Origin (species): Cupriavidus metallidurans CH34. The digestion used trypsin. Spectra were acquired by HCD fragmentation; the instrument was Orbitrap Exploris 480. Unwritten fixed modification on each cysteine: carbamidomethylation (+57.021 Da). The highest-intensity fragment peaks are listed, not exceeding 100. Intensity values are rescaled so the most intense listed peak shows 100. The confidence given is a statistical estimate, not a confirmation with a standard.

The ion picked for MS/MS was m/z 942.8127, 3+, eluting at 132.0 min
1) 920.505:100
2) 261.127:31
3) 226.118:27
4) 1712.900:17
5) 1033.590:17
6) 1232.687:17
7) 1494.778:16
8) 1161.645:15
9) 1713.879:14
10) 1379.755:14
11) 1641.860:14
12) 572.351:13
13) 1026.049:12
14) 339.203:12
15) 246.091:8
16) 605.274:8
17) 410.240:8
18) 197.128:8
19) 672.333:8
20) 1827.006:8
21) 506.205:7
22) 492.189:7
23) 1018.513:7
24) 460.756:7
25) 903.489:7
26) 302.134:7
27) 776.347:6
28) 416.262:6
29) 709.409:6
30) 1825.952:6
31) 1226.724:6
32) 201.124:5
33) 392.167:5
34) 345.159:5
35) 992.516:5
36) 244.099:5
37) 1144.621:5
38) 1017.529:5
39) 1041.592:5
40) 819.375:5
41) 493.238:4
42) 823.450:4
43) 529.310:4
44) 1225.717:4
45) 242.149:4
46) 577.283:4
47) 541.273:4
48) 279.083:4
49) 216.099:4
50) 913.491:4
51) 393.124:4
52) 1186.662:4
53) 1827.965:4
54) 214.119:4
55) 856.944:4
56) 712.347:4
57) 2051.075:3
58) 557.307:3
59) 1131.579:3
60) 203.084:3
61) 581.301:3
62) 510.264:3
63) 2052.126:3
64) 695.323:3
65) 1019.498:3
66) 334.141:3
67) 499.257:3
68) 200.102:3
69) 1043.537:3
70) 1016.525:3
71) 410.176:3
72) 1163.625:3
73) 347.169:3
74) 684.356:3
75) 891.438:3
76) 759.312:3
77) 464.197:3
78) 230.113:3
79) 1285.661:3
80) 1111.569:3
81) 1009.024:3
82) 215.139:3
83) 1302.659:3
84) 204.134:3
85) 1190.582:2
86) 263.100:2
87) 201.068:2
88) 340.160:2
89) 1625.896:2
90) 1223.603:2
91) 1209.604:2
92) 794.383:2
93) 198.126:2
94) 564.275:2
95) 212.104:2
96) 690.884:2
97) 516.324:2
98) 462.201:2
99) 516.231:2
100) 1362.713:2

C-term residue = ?
Arginine, symbol R.

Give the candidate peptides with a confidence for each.
IM[Oxidation]MNVGNPQLAFDFAQIPNHGVGLAR - 0.98

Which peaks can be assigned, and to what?
920.505 -> y9 | 261.127 -> b2 | 226.118 -> int. PQ | 1712.900 -> y16 | 1033.590 -> y10 | 1232.687 -> y12 | 1494.778 -> y14 | 1161.645 -> y11 | 1379.755 -> y13 | 1641.860 -> y15 | 572.351 -> y6 | 1026.049 -> y19(2+) | 339.203 -> int. PQL | 246.091 -> int. MN | 605.274 -> b5 | 410.240 -> int. PQLA | 197.128 -> b2-64 | 672.333 -> int. PQLAFD | 506.205 -> b4 | 460.756 -> y9(2+) | 903.489 -> y9-17 | 776.347 -> b7 | 416.262 -> y4 | 709.409 -> y7 | 1825.952 -> y17 | 392.167 -> b3 | 345.159 -> int. MNV | 1144.621 -> y11-17 | 1017.529 -> y19-17(2+) | 823.450 -> y8 | 242.149 -> int. QL | 577.283 -> a5 | 279.083 -> int. M[Oxidation]M | 913.491 -> y17(2+) | 393.124 -> int. M[Oxidation]MN | 214.119 -> int. NV | 856.944 -> y16(2+) | 712.347 -> b7-64 | 2051.075 -> y19 | 557.307 -> int. PQLAF | 334.141 -> int. AFD | 200.102 -> int. AQ | 347.169 -> int. FAQ | 759.312 -> b7-17 | 1111.569 -> y21(2+) | 263.100 -> int. FD | 340.160 -> int. NPQ | 1209.604 -> y23-17(2+) | 198.126 -> int. PQ-28 | 212.104 -> int. NP | 462.201 -> int. DFAQ | 1362.713 -> y13-17

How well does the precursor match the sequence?
The theoretical value, m/z 942.8108, yields a relative error of +2.0 ppm.

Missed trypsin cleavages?
None were missed.

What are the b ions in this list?
b2, b3, b4, b5 and b7.